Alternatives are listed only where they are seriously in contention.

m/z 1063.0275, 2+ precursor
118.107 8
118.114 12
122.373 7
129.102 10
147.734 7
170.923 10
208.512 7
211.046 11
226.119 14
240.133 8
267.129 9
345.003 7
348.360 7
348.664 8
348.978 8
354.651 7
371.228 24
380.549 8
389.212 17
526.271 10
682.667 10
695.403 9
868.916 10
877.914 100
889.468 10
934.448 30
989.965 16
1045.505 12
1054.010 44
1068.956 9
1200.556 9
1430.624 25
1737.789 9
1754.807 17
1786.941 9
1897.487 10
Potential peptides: {"EKLPQVTESSGNEVTHGNAK": "high"}
Precursor error: -2.0 ppm; Intensity explained: 66%; Bonds covered: 7 of 19; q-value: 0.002; Protein's organism: Marchantia polymorpha; Precursor neutral mass: 2124.040 Da; Residues the ladder does not order: E1-K2, P4-V6, T7-E8, S9-T15, G17-A19
Explained peaks:
- y1-H2O, 129.102
- int. PQ, 226.119
- b2-H2O, 240.133
- b3, 371.228
- y4, 389.212
- y5, 526.271
- b6, 695.403
- b16^2, 868.916
- y17^2, 877.914
- y18^2, 934.448
- b19^2, 989.965
- p-H2O^2, 1054.010
- y12, 1200.556
- y14, 1430.624
- y17-NH3, 1737.789
- y17, 1754.807

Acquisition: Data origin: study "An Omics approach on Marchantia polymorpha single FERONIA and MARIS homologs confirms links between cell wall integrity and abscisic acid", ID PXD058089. The sample analysed here came from Marchantia polymorpha. The sample: run type: fraction series; material: thallus with rhizoids; pooled conditions: Tak-1, Tak-2, Mpfer-1, Mpmri-1; extract: strong cation exchange fractionation; fraction: SCX fraction 7. The protease used was trypsin. Fragment spectra were generated by HCD and measured on Q Exactive Plus.